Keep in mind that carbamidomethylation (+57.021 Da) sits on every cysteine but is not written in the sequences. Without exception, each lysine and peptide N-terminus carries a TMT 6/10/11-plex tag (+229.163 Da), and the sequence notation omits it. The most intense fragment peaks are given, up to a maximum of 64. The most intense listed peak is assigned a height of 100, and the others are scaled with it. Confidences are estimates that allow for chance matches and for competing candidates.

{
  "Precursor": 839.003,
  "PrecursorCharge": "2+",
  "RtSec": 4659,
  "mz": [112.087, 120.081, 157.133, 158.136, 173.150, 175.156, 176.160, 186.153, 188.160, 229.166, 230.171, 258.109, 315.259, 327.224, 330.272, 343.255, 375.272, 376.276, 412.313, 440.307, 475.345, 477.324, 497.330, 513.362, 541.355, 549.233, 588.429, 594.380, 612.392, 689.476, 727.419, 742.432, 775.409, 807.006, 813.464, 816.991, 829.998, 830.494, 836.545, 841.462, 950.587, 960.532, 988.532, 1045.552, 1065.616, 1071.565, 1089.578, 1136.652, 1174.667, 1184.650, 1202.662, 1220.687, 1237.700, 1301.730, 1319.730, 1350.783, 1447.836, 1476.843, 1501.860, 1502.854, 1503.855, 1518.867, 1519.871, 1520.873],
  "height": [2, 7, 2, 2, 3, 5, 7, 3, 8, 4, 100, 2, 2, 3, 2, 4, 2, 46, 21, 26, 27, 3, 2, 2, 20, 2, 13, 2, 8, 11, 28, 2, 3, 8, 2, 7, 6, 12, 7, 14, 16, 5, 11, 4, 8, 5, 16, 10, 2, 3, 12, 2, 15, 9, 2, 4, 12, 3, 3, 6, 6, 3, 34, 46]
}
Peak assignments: y1 = 376.276, y2 = 475.345, y3 = 588.429, y4 = 689.476, y5 = 836.545, y6 = 950.587, y7 = 1065.616, y8 = 1136.652, y9 = 1237.700, y10 = 1350.783, b1 = 327.224, b2 = 440.307, b3 = 541.355, b4 = 612.392, b5 = 727.419, b6 = 841.462, b7 = 988.532, b8 = 1089.578, b9 = 1202.662, b10 = 1301.730, b4-H2O = 594.380, b8-H2O = 1071.565, b9-H2O = 1184.650, a2 = 412.313, a3 = 513.362, a6 = 813.464, a7 = 960.532, a9 = 1174.667, precursor-H2O²⁺ = 829.998, precursor-NH3²⁺ = 830.494, Imm-F = 120.081, whole tag = 230.171
Interpretation: PITADNFTIVK (99%)
Theoretical neutral mass: 1675.9915 Da
Explained intensity: 71%
Residues the ladder does not order: none

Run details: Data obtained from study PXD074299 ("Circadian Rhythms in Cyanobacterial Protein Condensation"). Sample source (organism): Synechococcus elongatus PCC 7942 = FACHB-805. Sample details: strain: PCC 7942; time: dusk; extract: insoluble pellet fraction. Protease used: trypsin. Mass spectrometer: Orbitrap Fusion Lumos. Fragmentation method: HCD.